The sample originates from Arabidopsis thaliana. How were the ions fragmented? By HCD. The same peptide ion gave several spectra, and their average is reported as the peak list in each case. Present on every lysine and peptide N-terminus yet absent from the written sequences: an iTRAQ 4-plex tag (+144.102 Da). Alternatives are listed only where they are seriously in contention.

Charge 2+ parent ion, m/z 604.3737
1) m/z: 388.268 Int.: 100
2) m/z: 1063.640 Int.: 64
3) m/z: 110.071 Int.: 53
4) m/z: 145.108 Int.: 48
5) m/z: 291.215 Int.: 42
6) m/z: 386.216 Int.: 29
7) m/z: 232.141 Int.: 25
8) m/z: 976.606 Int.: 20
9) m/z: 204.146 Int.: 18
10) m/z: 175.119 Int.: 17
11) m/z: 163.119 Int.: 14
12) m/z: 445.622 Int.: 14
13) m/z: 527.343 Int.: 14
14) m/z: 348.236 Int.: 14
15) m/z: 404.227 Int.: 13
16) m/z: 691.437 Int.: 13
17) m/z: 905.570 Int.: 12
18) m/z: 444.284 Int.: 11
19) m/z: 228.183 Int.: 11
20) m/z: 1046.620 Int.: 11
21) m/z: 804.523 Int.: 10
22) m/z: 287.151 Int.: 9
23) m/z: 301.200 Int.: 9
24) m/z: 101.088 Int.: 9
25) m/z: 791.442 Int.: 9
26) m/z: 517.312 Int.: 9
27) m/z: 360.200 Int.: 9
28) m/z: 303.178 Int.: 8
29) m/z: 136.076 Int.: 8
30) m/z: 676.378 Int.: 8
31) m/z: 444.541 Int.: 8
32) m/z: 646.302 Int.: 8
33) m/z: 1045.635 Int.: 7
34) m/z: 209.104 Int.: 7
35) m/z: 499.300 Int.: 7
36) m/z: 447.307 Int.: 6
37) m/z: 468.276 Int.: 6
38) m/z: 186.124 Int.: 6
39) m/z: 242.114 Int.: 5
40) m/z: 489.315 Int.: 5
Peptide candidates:
- SATLFRPK	confident
Matched intensity: 55% | Bonds covered: 6 of 7 | Protein: Serine hydroxymethyltransferase 1, mitochondrial (SHM1, Q9SZJ5) | Position in protein: 218-225 | Order taken from the database: F5-R6
Fragment matches: y1 (291.215), y2 (388.268), y4 (691.437), y5 (804.523), y6 (905.570), y7 (976.606), b1 (232.141), b2 (303.178), b3 (404.227), b4 (517.312), y3-NH3 (527.343), y6-H2O(2+) (444.284), b3-H2O (386.216), b4-H2O (499.300), a1 (204.146), a4 (489.315), tag ion (145.108)